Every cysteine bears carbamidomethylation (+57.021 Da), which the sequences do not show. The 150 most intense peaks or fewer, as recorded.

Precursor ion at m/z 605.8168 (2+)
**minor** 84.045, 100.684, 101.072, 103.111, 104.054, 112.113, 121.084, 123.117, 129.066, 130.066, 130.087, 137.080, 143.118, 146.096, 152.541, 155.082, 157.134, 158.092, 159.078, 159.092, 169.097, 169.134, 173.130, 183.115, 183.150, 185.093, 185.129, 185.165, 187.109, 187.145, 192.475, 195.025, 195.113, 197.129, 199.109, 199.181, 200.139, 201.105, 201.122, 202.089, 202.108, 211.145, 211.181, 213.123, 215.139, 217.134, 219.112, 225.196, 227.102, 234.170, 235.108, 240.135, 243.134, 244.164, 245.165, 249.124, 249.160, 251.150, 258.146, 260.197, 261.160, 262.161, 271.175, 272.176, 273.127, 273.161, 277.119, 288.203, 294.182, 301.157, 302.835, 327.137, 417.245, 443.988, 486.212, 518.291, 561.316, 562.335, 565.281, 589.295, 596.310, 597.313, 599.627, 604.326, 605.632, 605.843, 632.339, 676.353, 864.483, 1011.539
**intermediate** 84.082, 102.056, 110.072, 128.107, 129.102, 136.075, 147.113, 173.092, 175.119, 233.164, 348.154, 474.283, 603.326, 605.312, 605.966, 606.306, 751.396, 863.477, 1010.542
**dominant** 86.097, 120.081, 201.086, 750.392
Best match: AEFIFEWLR
Probability: 0.99
Lower-ranked matches: none found
PTMs: none; Error: +0.7 ppm; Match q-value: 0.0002; Protein: HEAT repeat-containing protein 5A (Heatr5a, Q5PRF0); Protein positions: 23-31; Organism: Mus musculus; Residues the ladder does not order: A1-E2
Peak labels:
750.392 → y5
86.097 → imm(L/I)
120.081 → imm(F)
201.086 → b2
175.119 → y1
173.092 → a2
233.164 → internal FI-CO
348.154 → b3
863.477 → y6
1010.542 → y7
751.396 → y5 13C
603.326 → y4
474.283 → y3
102.056 → imm(E)
1011.539 → y7 13C
288.203 → y2
261.160 → internal FI
84.045 → imm(E-H2O)
864.483 → y6 13C
159.092 → imm(W)
277.119 → internal EF
271.175 → y2-NH3
604.326 → y4 13C
158.092 → y1-NH3
202.089 → b2 13C
249.124 → internal EF-CO
121.084 → imm(F) 13C
234.170 → internal FI-CO 13C
262.161 → internal FI 13C

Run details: Organism: Mus musculus. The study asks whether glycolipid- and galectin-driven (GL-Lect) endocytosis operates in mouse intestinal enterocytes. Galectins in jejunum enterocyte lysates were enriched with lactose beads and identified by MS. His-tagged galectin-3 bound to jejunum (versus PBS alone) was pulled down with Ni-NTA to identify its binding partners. The sample: strain: C57BL/6; material: jejunum enterocytes. The digesting enzyme was trypsin. Fragmentation technique: HCD.